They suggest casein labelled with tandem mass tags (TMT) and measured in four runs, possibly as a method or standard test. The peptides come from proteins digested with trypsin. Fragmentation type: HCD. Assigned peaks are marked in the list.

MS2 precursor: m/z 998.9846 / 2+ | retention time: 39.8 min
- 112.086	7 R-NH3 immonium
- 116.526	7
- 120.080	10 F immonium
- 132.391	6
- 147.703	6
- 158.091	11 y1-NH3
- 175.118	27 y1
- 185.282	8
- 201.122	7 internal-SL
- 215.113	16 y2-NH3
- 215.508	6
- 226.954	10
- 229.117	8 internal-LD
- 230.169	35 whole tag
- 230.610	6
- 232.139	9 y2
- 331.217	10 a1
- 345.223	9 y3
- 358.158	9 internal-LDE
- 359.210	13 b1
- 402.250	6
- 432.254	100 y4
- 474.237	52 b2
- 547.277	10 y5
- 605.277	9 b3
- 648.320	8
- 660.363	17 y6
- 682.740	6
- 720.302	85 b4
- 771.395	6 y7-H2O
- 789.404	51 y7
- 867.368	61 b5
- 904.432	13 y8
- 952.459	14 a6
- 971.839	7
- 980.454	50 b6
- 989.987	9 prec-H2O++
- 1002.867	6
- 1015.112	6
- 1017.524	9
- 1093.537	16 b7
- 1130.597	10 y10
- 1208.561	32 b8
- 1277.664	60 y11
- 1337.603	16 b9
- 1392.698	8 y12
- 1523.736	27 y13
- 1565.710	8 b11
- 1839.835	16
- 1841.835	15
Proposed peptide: [+229.1629]-EDMDFLLDEIDSLGR
Conf.: very high
Other possibilities: none
Chemical formula: C83[13C]4H138N19[15N]O31S
Bonds covered: 14 of 14
Measured neutral mass: 1995.955 Da